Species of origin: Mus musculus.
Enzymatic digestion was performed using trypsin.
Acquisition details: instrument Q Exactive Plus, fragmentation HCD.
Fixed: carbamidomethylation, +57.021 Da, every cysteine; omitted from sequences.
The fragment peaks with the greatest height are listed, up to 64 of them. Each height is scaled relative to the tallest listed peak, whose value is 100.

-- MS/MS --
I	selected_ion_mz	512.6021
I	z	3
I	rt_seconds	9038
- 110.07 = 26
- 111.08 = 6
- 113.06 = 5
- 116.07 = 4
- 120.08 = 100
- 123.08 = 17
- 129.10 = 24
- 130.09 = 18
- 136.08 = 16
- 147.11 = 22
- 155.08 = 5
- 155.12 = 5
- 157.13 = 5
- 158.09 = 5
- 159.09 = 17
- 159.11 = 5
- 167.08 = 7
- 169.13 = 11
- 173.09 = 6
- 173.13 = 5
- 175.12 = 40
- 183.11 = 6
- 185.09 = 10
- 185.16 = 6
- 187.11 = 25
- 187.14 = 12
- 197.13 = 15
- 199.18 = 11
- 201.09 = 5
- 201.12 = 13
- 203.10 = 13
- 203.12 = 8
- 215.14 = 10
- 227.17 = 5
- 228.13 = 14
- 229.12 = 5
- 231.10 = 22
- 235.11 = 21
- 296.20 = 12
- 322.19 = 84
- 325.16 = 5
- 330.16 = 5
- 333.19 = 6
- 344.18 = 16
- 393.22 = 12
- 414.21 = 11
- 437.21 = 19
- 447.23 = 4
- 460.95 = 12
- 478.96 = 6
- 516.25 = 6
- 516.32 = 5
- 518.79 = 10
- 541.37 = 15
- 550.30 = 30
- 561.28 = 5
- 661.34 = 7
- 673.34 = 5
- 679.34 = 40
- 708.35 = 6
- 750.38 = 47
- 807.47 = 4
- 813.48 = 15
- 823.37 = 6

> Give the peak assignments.
175.12 y1+ | 322.19 y2+ | 437.21 y3+ | 550.30 y4+ | 679.34 y5+ | 750.38 y6+ | 231.10 b2+ | 344.18 b3+ | 673.34 b6+ | 158.09 y1-NH3+ | 203.10 a2+ | 173.09 int AE-CO | 187.14 int TL-CO | 197.13 int TL-H2O | 199.18 int LL-CO | 201.09 int AE | 201.12 int LD-CO | 215.14 int TL | 227.17 int LL | 229.12 int LD | 330.16 int LDT | 120.08 immonium F

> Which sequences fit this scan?
  TELLDTLAEIDFR (0.99)

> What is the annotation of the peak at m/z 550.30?
The ion y4+ gives the peak at m/z 550.30; it corresponds to the last 4 residues (IDFR), charge 1+.

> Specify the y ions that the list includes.
y1, y2, y3, y4, y5 and y6.